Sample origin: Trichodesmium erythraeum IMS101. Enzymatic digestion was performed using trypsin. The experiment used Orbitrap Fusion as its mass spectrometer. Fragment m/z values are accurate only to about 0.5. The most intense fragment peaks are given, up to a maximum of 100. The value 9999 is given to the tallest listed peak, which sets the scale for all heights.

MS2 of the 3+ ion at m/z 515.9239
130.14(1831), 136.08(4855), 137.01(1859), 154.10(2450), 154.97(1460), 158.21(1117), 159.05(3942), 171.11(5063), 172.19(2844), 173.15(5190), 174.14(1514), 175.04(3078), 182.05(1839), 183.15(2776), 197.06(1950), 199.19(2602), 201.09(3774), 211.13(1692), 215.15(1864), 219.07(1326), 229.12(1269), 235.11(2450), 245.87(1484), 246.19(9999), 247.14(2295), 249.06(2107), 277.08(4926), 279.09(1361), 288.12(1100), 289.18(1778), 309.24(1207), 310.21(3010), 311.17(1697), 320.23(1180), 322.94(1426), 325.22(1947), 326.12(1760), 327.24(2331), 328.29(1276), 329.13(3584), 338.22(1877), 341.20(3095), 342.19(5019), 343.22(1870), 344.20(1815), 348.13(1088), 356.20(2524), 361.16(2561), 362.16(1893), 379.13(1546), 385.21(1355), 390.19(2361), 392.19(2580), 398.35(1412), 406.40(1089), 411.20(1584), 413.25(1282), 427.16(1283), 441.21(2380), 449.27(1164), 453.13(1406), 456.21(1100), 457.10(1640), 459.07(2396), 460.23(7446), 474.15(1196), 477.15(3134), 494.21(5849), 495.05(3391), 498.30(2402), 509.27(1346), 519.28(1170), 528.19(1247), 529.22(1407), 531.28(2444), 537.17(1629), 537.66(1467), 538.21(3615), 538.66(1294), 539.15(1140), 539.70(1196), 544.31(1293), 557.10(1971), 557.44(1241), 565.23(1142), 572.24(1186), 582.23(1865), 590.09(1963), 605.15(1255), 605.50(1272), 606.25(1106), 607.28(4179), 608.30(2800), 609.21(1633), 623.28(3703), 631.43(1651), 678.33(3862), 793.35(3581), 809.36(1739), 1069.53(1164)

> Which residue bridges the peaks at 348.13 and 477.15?
Gap 129.02: glutamate (E), residue mass 129.04.

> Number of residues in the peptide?
The peptide has 13 residues.

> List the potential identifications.
1. TVFELYDAFVDAR, probability 0.99

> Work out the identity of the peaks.
136.08: immonium Y; 173.15: a2; 175.04: y1; 201.09: b2; 229.12: y2-NH3; 246.19: y2; 348.13: b3; 361.16: y3; 460.23: y4; 477.15: b4; 572.24: b5-H2O; 607.28: y5; 678.33: y6; 793.35: y7; 1069.53: y9

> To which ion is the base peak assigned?
The peak at m/z 246.19 is y2: the last 2 residues (AR), charge 1+.

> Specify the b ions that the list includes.
b2, b3 and b4.

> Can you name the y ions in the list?
y1, y2, y3, y4, y5, y6, y7 and y9.

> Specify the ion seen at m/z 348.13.
m/z: 348.13 | Ion: b3 | Description: the first 3 residues (TVF), charge 1+